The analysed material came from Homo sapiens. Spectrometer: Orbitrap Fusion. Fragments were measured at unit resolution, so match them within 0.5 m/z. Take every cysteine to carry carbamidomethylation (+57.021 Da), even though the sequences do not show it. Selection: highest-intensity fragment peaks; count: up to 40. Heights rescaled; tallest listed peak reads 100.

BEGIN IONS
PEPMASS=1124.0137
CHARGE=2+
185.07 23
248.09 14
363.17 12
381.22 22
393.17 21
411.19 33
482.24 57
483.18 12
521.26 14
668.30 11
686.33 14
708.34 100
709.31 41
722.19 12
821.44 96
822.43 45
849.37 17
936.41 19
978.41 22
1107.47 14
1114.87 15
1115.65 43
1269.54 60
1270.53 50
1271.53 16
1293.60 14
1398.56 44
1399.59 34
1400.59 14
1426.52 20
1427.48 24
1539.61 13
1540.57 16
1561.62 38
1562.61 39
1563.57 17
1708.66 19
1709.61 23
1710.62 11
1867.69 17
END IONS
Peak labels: y1+ 185.07, y3+ 411.19, y4+ 482.24, y6+ 708.34, y7+ 821.44, y8+ 936.41, y11+ 1269.54, y12+ 1398.56, y13+ 1561.62, y14+ 1708.66, b3+ 381.22, b6+ 686.33, b7+ 849.37, b8+ 978.41, b12+ 1426.52, b13+ 1539.61, y3-H2O+ 393.17, b2-H2O+ 248.09, b3-H2O+ 363.17, b5-H2O+ 521.26, b6-H2O+ 668.30, b9-H2O+ 1107.47, b11-H2O+ 1293.60, p-H2O++ 1114.87, y4+ isotope 483.18, y6+ isotope 709.31, y7+ isotope 822.43, y11+ isotope 1270.53, y12+ isotope 1399.59, b13+ isotope 1540.57, y13+ isotope 1562.61, y14+ isotope 1709.61
Interpretation: K(+8)EDGTFYEFGEDIPEAPER(+10)
Certainty: 99%
Modified residues: a heavy SILAC label on K1 and a heavy SILAC label on R19 | Monoisotopic mass: 2246.0134 Da | Error: -0.3 ppm | Bond coverage: 11 of 18 | Source protein: Asparagine--tRNA ligase, cytoplasmic (NARS1, O43776) | Observed mass: 2246.013 Da | Residues whose order the peaks leave open: K1-D3, G4-T5, F9-E11, P14-E15, P17-E18